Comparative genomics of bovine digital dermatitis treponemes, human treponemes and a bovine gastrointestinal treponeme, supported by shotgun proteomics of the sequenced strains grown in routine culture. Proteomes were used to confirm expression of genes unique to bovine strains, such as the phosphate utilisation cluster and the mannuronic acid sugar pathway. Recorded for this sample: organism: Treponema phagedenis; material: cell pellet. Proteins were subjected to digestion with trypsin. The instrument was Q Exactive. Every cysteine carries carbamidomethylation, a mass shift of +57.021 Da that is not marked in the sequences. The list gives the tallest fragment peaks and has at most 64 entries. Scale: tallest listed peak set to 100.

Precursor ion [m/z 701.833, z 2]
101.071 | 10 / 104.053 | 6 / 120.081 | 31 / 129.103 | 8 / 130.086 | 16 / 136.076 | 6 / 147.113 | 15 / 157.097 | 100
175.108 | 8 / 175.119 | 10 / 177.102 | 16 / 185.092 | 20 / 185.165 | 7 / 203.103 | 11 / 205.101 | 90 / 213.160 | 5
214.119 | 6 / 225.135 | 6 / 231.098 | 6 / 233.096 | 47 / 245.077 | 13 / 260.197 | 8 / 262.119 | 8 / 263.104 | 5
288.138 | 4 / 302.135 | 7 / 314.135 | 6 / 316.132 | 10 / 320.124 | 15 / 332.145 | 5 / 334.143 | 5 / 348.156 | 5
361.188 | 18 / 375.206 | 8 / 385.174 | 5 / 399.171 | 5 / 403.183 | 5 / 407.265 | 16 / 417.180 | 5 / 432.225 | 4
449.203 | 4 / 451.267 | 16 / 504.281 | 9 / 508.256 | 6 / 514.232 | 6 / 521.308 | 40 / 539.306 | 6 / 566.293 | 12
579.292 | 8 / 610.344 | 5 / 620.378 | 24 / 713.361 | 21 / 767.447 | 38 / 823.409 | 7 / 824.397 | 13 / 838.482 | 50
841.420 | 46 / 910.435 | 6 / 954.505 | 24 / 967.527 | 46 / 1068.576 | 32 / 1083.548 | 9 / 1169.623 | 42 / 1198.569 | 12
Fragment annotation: 175.12 [y(1) +R], 451.27 [y(3) +YI], 566.29 [y(4) +D], 713.36 [y(5) +F], 841.42 [y(6) +Q], 954.51 [y(7) +I], 1083.55 [y(8) +E], 1198.57 [y(9) +D], 320.12 [b(3) +GFD], 823.41 [y(6)-H2O], 824.40 [y(6)-NH3], 177.10 [a(2)], 101.07 [immonium Q], 120.08 [immonium F], 136.08 [immonium Y]
Proposed peptide: GFDEIQFDYIR [very high]
Chemical formula: C65H91N15O20
Monoisotopic mass: 1401.6565 Da
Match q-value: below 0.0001
Residues the ladder does not order: G1-F2, Y9-I10
Likely interfering peptide: TMTTEAFVNFIK/2 at m/z 701.36, with 147.11 [y(1)], 233.10 [b(2)], 260.20 [y(2)], 334.14 [b(3)], 407.27 [y(3)], 521.31 [y(4)], 620.38 [y(5)], 767.45 [y(6)], 838.48 [y(7)], 967.53 [y(8)], 1068.58 [y(9)], 1169.62 [y(10)]